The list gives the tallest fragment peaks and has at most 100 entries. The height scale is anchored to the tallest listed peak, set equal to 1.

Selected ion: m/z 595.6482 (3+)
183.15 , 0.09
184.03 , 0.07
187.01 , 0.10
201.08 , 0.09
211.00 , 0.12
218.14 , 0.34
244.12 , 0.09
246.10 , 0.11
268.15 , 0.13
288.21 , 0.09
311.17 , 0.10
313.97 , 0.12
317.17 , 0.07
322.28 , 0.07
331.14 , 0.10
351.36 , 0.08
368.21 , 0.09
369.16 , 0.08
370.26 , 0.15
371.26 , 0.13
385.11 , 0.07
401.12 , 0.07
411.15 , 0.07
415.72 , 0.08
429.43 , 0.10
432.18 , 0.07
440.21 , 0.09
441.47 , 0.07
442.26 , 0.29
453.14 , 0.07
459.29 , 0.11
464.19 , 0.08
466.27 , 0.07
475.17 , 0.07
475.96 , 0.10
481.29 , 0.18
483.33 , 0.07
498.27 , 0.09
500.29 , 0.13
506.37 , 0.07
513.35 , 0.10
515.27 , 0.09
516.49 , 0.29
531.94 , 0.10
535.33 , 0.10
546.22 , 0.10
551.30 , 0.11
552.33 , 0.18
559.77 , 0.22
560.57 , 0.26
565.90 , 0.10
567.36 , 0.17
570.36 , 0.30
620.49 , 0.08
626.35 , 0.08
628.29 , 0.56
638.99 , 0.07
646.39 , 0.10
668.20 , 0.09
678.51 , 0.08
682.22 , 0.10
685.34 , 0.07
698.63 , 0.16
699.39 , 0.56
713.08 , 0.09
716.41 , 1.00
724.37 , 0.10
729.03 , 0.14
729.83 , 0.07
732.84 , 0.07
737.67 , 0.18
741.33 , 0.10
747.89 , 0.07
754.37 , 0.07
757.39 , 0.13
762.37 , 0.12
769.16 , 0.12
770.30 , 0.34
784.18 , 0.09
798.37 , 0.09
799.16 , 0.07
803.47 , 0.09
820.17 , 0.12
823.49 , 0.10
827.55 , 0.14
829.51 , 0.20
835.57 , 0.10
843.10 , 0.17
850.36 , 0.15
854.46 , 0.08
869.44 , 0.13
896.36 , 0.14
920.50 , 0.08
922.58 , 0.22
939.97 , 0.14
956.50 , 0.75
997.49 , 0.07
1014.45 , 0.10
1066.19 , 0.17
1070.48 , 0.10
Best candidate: AELQWAAGELEQQLAK
Confidence: very strong
Next best: -
Modified residues: none | Chemical formula: C79H125N21O26 | Calculated mass: 1783.9105 Da | Share of listed intensity explained: 34% | Bond coverage: 11 of 15 | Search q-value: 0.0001 | Source protein: Glutathione S-transferase, N-terminal domain family protein (CGC20_11340, A0A3S7X699) | Location: 350-365 | Neutral mass: 1783.923 Da | Residues the ladder does not order: A1-E2, L3-Q4, G8-E9, E11-Q12
Fragment assignments: 183.15 (b_2-18), 201.08 (b_2), 218.14 (y_2), 331.14 (y_3), 442.26 (b_4), 459.29 (y_4), 570.36 (y_5-17 or y_11-18(2+)), 628.29 (b_5), 699.39 (b_6), 716.41 (y_6), 770.30 (b_7), 820.17 (b_15(2+)), 829.51 (y_7), 956.50 (b_9)

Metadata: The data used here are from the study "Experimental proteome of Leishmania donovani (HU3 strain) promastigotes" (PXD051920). Sample source (organism): Leishmania donovani. Sample conditions: strain: HU3; material: promastigote cells; time: mid-logarithmic growth phase; medium: RPMI with 10% fetal bovine serum and hemin. The digesting enzyme was trypsin. Measured on LTQ Orbitrap Velos. Low-resolution MS/MS; allow 0.5 m/z on fragment masses.